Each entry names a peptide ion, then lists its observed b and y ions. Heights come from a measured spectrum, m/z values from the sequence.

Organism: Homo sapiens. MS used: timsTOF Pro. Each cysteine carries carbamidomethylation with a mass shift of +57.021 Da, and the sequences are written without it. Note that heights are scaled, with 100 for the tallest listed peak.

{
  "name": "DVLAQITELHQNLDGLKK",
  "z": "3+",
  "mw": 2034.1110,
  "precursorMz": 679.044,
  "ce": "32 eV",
  "peaks": [[328.187, 43.9, "b3"], [399.224, 22.0, "b4"], [445.313, 40.2, "y4"], [527.282, 54.7, "b5"], [698.383, 38.3, "y12^2+"], [754.925, 69.1, "y13^2+"], [787.467, 26.2, "y7"], [818.954, 100.0, "y14^2+"], [854.473, 45.8, "y15^2+"], [911.015, 49.5, "y16^2+"], [915.526, 74.3, "y8"], [1052.585, 46.3, "y9"]]
}

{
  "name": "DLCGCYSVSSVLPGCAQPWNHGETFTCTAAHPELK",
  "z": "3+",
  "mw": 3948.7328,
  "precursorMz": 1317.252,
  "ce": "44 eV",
  "peaks": [[389.149, 88.9, "b3"], [486.292, 59.3, "y4"], [769.264, 82.7, "b6"], [1228.497, 22.2, "b11"], [1305.087, 100.0, "y23^2+"], [1341.581, 70.4, "b12"]]
}

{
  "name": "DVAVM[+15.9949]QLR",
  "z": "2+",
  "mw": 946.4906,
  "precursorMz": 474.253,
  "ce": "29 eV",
  "peaks": [[215.103, 43.5, "b2"], [416.262, 30.7, "y3"], [532.244, 33.3, "b5"], [563.297, 23.6, "y4"], [662.365, 49.1, "y5"], [733.403, 100.0, "y6"]]
}

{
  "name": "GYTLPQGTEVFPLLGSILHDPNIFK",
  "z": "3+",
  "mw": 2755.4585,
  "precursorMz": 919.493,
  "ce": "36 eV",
  "peaks": [[294.181, 61.9, "y2"], [322.140, 100.0, "b3"], [435.224, 42.8, "b4"], [532.277, 55.0, "b5"], [618.361, 54.5, "y5"], [717.357, 9.5, "b7"], [733.388, 56.1, "y6"], [782.448, 46.6, "y14^2+"], [818.404, 42.3, "b8"], [855.983, 41.3, "y15^2+"], [870.447, 36.0, "y7"], [905.517, 16.9, "y16^2+"], [947.447, 6.9, "b9"], [970.038, 58.7, "y17^2+"], [1020.562, 39.7, "y18^2+"], [1049.073, 34.4, "y19^2+"], [1096.615, 50.8, "y9"], [1113.102, 41.8, "y20^2+"], [1161.628, 48.7, "y21^2+"], [1240.668, 39.7, "y11"], [1268.694, 73.5, "y23^2+"], [1403.721, 32.3, "b13"]]
}

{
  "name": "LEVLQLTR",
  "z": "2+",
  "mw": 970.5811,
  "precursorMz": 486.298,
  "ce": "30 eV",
  "peaks": [[243.134, 100.0, "b2"], [342.202, 79.7, "b3"], [517.309, 70.8, "y4"], [583.345, 66.7, "b5"], [630.393, 86.2, "y5"], [729.462, 57.7, "y6"], [858.504, 48.8, "y7"]]
}

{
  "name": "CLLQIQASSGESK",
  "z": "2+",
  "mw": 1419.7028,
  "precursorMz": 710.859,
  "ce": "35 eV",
  "peaks": [[234.145, 28.4, "y2"], [274.122, 36.0, "b2"], [363.187, 28.8, "y3"], [387.206, 55.3, "b3"], [420.209, 39.0, "y4"], [507.241, 50.8, "y5"], [515.265, 65.1, "b4"], [594.273, 35.2, "y6"], [628.349, 29.2, "b5"], [665.310, 43.9, "y7"], [756.407, 18.6, "b6"], [793.369, 83.0, "y8"], [827.444, 26.5, "b7"], [906.453, 82.6, "y9"], [914.476, 25.0, "b8"], [1034.511, 100.0, "y10"], [1058.530, 10.6, "b10"], [1147.595, 25.4, "y11"], [1187.573, 40.9, "b11"], [1260.679, 11.7, "y12"]]
}